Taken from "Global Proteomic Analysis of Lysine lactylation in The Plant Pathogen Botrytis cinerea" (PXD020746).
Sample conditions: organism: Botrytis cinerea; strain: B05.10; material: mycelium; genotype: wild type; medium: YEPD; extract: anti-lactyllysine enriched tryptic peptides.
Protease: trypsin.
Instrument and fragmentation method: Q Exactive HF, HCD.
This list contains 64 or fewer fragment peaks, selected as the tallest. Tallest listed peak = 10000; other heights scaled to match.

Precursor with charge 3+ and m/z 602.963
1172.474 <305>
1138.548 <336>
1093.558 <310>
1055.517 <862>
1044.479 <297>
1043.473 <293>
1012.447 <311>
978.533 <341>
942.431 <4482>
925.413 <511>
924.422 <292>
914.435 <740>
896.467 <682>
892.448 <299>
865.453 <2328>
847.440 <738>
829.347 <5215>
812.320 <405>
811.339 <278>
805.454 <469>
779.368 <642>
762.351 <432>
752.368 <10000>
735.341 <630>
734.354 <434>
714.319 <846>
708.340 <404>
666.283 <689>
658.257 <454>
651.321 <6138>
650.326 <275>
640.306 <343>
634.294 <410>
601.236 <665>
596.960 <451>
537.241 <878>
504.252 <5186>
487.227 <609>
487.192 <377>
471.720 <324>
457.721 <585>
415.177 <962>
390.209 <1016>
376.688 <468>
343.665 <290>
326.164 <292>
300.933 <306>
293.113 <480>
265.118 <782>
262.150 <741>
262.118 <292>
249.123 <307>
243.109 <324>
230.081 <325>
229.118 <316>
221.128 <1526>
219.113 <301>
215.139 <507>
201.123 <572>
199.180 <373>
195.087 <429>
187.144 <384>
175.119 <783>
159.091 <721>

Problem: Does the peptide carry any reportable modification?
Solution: The answer is no.

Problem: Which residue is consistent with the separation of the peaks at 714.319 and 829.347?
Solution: That is a gap of 115.028, so it matches aspartate (D) (residue mass 115.027).

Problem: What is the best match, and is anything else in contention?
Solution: {"YEGHNIDILTFNQSR": "99%"}

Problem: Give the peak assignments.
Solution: y1 (175.12) | int(LT-CO) (187.14) | int(GH) (195.09) | int(ID-CO) (201.12) | int(LT) (215.14) | int(TF-CO) (221.13) | int(ID) (229.12) | int(NQ) (243.11) | int(TF) (249.12) | int(FN) (262.12) | y2 (262.15) | a2 (265.12) | b2 (293.11) | y5++ (326.16) | y6++ (376.69) | y3 (390.21) | b7++ (415.18) | b8++ (471.72) | b4 (487.19) | y4-NH3 (487.23) | y4 (504.25) | precursor-H2O+++ (596.96) | b5 (601.24) | y5-NH3 (634.29) | y5 (651.32) | b6 (714.32) | y6-H2O (734.35) | y6-NH3 (735.34) | y6 (752.37) | b7-H2O (811.34) | b7-NH3 (812.32) | b7 (829.35) | y7-H2O (847.44) | y7 (865.45) | a8 (914.44) | b8-H2O (924.42) | b8-NH3 (925.41) | b8 (942.43) | y8 (978.53) | b9 (1055.52) | y9 (1093.56) | b10-H2O (1138.55)

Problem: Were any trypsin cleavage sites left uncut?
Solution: No.